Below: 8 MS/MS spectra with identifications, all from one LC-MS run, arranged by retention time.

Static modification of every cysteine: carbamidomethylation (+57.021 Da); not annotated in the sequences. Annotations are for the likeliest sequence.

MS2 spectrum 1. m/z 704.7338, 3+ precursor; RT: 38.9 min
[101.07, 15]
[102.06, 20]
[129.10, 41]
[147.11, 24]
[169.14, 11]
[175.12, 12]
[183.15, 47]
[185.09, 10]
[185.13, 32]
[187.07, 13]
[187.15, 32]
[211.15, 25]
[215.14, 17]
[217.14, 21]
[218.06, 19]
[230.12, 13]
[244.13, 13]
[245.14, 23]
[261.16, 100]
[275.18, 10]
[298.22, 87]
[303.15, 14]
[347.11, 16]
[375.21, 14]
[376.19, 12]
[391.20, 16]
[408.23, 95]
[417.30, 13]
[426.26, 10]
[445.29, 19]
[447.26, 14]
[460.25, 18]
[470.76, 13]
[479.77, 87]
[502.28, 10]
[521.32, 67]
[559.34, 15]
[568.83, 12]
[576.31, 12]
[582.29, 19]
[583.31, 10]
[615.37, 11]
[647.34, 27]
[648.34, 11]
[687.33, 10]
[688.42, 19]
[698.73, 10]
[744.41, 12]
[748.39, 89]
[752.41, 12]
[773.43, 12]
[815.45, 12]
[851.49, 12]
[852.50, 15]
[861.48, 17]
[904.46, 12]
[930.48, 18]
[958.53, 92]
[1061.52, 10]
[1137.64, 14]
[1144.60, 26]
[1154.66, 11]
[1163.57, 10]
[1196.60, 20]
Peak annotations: 101.07 (a1); 102.06 (immonium E); 129.10 (y1-H2O); 147.11 (y1); 230.12 (b2); 275.18 (y2); 426.26 (b8-H2O++); 447.26 (y4); 470.76 (y9-H2O++); 479.77 (y9++); 568.83 (b11-H2O++); 576.31 (y5); 647.34 (y6); 698.73 (prec-H2O+++); 748.39 (y7); 852.50 (b8-NH3); 861.48 (y8); 958.53 (y9); 1137.64 (b11-NH3); 1144.60 (y11); 1154.66 (b11)
Proposed peptides: {"QTITKPTVVGEPITAETAQK": "90%"}
Precursor error: +15.2 ppm
Stretches of unproven order: Q1-T2, I3-V9, G10-E11, T17-A18

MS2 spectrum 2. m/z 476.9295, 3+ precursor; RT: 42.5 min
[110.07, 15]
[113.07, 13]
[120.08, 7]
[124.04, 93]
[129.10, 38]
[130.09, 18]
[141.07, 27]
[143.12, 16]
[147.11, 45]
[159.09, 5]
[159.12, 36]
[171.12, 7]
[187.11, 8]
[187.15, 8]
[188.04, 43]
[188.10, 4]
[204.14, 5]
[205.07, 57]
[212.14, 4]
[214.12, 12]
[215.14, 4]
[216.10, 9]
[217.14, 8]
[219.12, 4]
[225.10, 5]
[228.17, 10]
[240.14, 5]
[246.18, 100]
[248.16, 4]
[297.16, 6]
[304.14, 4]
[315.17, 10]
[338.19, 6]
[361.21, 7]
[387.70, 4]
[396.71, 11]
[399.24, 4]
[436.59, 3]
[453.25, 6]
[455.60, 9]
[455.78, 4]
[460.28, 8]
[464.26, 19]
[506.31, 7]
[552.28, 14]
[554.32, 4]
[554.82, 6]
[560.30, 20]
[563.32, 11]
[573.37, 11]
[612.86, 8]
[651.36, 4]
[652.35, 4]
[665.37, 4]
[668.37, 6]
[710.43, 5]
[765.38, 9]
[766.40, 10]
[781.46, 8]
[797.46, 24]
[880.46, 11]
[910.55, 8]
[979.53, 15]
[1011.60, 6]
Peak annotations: 110.07 (immonium H); 129.10 (y1-H2O); 130.09 (y1-NH3); 141.07 (b2-CH4SO); 147.11 (y1); 205.07 (b2); 228.17 (y2-H2O); 240.14 (b3-CH4SO); 246.18 (y2); 297.16 (VNT-H2O internal); 304.14 (b3); 315.17 (VNT internal); 338.19 (ISH internal); 361.21 (y3); 399.24 (y7++); 455.60 (prec-CH4SO+++); 455.78 (y8++); 460.28 (y4); 506.31 (y9++); 554.32 (y10-H2O++); 554.82 (y10-NH3++); 563.32 (y10++); 573.37 (y5); 612.86 (y11++); 710.43 (y6); 797.46 (y7); 910.55 (y8); 1011.60 (y9)
Proposed peptides: {"GM[Oxidation]VNTISHLVDVK": "99%"}
Precursor error: +15.7 ppm
Stretches of unproven order: G1-M2

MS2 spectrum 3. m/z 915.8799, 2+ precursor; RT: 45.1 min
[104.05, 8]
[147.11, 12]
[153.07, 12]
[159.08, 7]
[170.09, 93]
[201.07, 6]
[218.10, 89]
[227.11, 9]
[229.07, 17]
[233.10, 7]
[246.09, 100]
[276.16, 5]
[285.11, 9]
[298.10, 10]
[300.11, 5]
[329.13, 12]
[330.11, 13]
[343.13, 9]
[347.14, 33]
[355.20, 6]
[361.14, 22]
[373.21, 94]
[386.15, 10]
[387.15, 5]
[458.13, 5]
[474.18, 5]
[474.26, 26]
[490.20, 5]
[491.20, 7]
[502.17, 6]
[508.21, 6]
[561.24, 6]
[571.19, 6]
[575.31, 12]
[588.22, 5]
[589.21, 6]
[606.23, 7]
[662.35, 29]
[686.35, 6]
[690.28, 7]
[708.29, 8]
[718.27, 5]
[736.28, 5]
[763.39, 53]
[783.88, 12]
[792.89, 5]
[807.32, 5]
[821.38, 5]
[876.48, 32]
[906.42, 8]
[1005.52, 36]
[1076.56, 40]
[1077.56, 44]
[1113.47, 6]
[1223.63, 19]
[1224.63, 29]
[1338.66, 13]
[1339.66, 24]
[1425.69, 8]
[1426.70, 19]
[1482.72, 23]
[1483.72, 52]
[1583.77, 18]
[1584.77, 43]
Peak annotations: 147.11 (y1); 298.10 (b2); 458.13 (b3); 1113.47 (y10)
Proposed peptides: {"CHCFIGDVSDFDCAK": "90%"}
Precursor error: +15.4 ppm
Stretches of unproven order: C1-H2, F4-I5, G6-A14
Another precursor seems to contribute: NMTGSDFAEITSTTPEK, 2+, precursor 914.93. Ions: 246.09 (b2); 276.16 (y2); 347.14 (b3); 373.21 (y3); 474.26 (y4); 491.20 (b5); 575.31 (y5); 606.23 (b6); 662.35 (y6); 763.39 (y7); 876.48 (y8); 1005.52 (y9); 1076.56 (y10); 1223.63 (y11); 1338.66 (y12); 1425.69 (y13); 1482.72 (y14); 1583.77 (y15)

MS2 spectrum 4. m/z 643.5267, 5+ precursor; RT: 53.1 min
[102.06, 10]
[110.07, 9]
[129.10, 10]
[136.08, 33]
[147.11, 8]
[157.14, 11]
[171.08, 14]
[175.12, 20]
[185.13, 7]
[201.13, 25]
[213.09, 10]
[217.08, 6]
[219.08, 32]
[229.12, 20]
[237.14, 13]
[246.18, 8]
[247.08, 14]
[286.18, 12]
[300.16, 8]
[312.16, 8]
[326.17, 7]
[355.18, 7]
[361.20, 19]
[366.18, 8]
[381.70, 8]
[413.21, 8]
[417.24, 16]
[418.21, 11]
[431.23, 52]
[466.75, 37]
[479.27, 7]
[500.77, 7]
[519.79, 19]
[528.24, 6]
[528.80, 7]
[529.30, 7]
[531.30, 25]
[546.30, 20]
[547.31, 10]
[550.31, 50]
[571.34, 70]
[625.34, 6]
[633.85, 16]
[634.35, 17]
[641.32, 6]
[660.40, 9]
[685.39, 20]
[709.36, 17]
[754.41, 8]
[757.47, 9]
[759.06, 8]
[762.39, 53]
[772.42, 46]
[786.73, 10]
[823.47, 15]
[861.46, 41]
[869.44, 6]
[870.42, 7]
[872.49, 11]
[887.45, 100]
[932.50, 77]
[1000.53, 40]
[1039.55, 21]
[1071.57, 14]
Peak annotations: 102.06 (immonium E); 110.07 (immonium H); 129.10 (y1-H2O); 136.08 (immonium Y); 147.11 (y1); 246.18 (y2); 355.18 (y6++); 546.30 (y5); 709.36 (y6); 754.41 (b13++); 759.06 (b20+++)
Proposed peptides: {"KTGNEDLIILHCLPAFHDAETEYGQDVK": "90%"}
Precursor error: +16.3 ppm
Stretches of unproven order: K1-L13, P14-E20, T21-E22, G24-D26

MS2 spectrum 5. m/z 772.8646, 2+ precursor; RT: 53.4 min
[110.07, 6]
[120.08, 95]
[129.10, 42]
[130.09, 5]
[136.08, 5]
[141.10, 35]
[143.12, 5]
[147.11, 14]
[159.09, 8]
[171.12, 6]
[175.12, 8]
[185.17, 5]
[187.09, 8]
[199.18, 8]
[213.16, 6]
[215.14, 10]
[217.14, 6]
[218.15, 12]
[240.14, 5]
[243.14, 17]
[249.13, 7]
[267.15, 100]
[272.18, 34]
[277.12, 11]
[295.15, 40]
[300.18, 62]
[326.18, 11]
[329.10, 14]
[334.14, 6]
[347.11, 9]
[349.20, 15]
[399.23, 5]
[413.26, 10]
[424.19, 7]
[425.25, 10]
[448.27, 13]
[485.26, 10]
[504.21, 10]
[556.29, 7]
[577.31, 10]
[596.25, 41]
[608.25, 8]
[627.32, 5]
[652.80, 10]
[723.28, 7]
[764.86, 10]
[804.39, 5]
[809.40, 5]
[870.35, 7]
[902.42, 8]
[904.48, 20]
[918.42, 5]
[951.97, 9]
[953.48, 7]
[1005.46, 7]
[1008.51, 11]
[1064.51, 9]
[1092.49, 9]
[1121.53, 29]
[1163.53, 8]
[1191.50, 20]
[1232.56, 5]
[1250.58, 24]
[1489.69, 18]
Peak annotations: 120.08 (immonium F); 129.10 (y1-H2O); 130.09 (y1-NH3); 147.11 (y1); 218.15 (y2); 249.13 (FE-CO internal); 267.15 (a2); 277.12 (FE internal); 295.15 (b2); 326.18 (PVE internal); 329.10 (EGC-H2O internal); 334.14 (FEG internal); 347.11 (EGC internal); 349.20 (y3); 424.19 (b3); 425.25 (PVEV internal); 448.27 (y4); 556.29 (PVEVM internal); 577.31 (y5); 627.32 (PVEVMA internal); 904.48 (y8); 1064.51 (y9); 1121.53 (y10); 1232.56 (y11-H2O); 1250.58 (y11)
Proposed peptides: {"FFEGCMPVEVMAK": "99%"}
Precursor error: +17.7 ppm
Stretches of unproven order: M6-V8

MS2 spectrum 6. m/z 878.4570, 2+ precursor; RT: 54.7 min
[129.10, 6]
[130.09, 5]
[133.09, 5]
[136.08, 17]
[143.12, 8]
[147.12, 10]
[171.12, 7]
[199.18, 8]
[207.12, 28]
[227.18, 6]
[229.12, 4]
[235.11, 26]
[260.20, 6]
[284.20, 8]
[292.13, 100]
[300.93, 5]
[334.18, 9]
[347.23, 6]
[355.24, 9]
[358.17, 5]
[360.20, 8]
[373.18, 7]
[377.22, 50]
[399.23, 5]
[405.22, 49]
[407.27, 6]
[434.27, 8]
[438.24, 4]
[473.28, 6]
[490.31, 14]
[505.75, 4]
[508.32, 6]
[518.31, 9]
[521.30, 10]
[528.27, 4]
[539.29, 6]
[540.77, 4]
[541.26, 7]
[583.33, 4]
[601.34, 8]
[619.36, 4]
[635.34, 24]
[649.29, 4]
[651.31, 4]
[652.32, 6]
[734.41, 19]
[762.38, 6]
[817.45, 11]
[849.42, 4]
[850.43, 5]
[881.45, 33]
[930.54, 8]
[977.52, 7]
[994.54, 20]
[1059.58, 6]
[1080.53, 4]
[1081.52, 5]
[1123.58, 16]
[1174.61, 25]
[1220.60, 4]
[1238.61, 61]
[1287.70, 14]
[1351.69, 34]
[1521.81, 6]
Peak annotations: 129.10 (y1-H2O); 130.09 (y1-NH3); 136.08 (immonium Y); 143.12 (GL-CO internal); 147.12 (y1); 171.12 (GL internal); 199.18 (LI-CO internal); 207.12 (a2); 227.18 (LI internal); 229.12 (ID internal); 235.11 (b2); 260.20 (y2); 284.20 (GLI internal); 292.13 (b3); 334.18 (YGL internal); 347.23 (y3); 358.17 (IDE internal); 377.22 (a4); 399.23 (GLID internal); 405.22 (b4); 434.27 (y4); 490.31 (a5); 518.31 (b5); 521.30 (y5); 635.34 (y6); 734.41 (y7); 762.38 (b7); 817.45 (y8-CH4SO); 881.45 (y8); 930.54 (y9-CH4SO); 994.54 (y9); 1059.58 (y10-CH4SO); 1123.58 (y10); 1174.61 (y11-CH4SO); 1220.60 (y11-H2O); 1238.61 (y11); 1287.70 (y12-CH4SO); 1351.69 (y12); 1521.81 (y14)
Proposed peptides: {"AYGLIDEIM[Oxidation]VNSSSLK": "99%"}
Precursor error: +13.3 ppm
Stretches of unproven order: A1-Y2

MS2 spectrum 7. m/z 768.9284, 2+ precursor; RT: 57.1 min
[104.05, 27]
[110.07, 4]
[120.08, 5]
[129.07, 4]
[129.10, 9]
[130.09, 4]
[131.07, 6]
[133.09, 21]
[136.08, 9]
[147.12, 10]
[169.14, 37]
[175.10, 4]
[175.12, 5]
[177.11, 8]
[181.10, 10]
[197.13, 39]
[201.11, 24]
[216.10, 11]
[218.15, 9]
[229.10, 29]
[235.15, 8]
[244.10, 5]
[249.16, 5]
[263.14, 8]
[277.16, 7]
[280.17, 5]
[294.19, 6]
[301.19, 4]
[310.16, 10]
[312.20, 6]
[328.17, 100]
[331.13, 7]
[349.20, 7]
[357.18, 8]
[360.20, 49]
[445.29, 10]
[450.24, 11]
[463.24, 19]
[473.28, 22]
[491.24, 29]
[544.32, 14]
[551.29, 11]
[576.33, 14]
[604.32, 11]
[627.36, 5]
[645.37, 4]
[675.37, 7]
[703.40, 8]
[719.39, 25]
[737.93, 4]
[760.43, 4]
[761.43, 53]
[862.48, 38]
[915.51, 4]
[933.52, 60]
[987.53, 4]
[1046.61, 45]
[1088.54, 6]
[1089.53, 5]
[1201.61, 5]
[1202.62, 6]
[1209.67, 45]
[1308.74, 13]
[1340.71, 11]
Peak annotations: 104.05 (immonium M); 129.10 (y1-H2O); 130.09 (y1-NH3); 136.08 (immonium Y); 147.12 (y1); 169.14 (PV-CO internal); 197.13 (PV internal); 201.11 (a2); 218.15 (y2); 229.10 (b2); 235.15 (VY-CO internal); 249.16 (YL-CO internal); 263.14 (VY internal); 277.16 (YL internal); 294.19 (TPL-H2O internal); 310.16 (b3-H2O); 312.20 (TPL internal); 328.17 (b3); 349.20 (y3); 360.20 (PVY internal); 450.24 (y4); 463.24 (a4); 473.28 (PVYL internal); 491.24 (b4); 544.32 (PVYLA internal); 551.29 (y5); 576.33 (a5); 604.32 (b5); 645.37 (PVYLAT internal); 675.37 (b6); 703.40 (y13++); 761.43 (y7); 862.48 (y8); 915.51 (y9-H2O); 933.52 (y9); 1046.61 (y10); 1209.67 (y11); 1308.74 (y12)
Proposed peptides: {"MPVYLATPLTTMAK": "90%"}
Precursor error: +21.5 ppm
Stretches of unproven order: P8-L9

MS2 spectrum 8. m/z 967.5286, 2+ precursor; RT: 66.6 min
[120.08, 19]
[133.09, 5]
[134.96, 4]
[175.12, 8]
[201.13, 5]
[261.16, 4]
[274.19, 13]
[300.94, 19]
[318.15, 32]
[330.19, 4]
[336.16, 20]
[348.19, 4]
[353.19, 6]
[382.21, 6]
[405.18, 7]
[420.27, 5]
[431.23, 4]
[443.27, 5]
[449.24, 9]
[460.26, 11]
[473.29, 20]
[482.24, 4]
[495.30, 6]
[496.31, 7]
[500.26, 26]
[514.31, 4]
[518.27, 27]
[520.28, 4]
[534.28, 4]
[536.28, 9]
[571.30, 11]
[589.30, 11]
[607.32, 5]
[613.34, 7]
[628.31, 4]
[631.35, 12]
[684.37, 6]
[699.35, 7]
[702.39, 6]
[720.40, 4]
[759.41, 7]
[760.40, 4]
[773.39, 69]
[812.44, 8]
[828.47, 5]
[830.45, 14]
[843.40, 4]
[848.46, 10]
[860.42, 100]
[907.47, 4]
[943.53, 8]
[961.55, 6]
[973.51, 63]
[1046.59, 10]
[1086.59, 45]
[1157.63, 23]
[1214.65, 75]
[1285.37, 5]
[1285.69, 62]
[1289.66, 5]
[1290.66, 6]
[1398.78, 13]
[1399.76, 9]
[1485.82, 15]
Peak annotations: 120.08 (immonium F); 175.12 (y1); 201.13 (LS internal); 261.16 (FL internal); 274.19 (y2); 318.15 (b3-H2O); 336.16 (b3); 431.23 (b4-H2O); 449.24 (b4); 460.26 (y4); 518.27 (b5-H2O); 536.28 (b5); 571.30 (y5-H2O); 589.30 (y5); 631.35 (b6-H2O); 702.39 (b7-H2O); 720.40 (b7); 759.41 (b8-H2O); 773.39 (y7); 830.45 (b9-H2O); 843.40 (y8-NH3); 848.46 (b9); 860.42 (y8); 943.53 (b10-H2O); 961.55 (b10); 973.51 (y9); 1086.59 (y10); 1157.63 (y11); 1214.65 (y12); 1285.69 (y13); 1398.78 (y14); 1485.82 (y15)
Proposed peptides: {"STFLSIAGALLSPSEGEVR": "99%"}
Precursor error: +13.9 ppm
Stretches of unproven order: S1-F3, P13-S14, G16-E17

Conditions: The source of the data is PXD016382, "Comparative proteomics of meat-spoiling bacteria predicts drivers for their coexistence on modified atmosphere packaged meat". The sample: material: bacterial cells; medium: meat simulation medium; time: exponential growth phase. Protease for the digest: trypsin. Tandem mass spectra were obtained on Q Exactive HF-X by means of HCD fragmentation.